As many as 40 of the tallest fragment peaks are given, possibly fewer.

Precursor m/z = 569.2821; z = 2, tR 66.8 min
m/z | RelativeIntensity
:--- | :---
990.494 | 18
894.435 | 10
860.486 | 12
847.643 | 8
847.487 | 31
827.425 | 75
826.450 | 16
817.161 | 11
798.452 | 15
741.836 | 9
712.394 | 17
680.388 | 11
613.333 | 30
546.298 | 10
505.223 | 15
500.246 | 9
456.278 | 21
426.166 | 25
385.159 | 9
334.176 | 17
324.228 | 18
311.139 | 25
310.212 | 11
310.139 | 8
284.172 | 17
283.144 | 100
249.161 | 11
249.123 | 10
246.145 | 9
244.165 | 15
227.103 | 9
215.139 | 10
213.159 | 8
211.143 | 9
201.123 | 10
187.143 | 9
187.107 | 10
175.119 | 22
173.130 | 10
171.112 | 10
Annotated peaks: 284.17 = y2 +HK, 500.25 = y4 +SE, 613.33 = y5 +L, 712.39 = y6 +V, 827.43 = y7 +D, 990.49 = y8 +Y, 311.14 = b2 +FY, 426.17 = b3 +D, 283.14 = a2, 173.13 = int LS-CO, 201.12 = int LS, 213.16 = int VL
Putative IDs:
* FYDVLSEHK (99%)
Modifications: none; Elemental formula: C53H76N12O16; Calculated monoisotopic mass: 1136.5502 Da; Mass error: -0.5 ppm; Cleavages seen: 6 of 8; Protein's organism: Aquifex aeolicus; Measured neutral mass: 1136.550 Da

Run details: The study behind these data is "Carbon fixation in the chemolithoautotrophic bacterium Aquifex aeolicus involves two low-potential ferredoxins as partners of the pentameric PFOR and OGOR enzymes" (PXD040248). In terms of species, the sample is from Aquifex aeolicus. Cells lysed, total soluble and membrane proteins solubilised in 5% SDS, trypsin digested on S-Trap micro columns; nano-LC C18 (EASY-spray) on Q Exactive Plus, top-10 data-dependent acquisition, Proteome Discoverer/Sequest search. Sample conditions: strain: VF5; material: cells; medium: SME mineral medium with thiosulfate under H2/CO2; time: late exponential phase; extract: total protein extract (5% SDS), S-Trap digestion. The digestion used trypsin. Precursors were fragmented using HCD.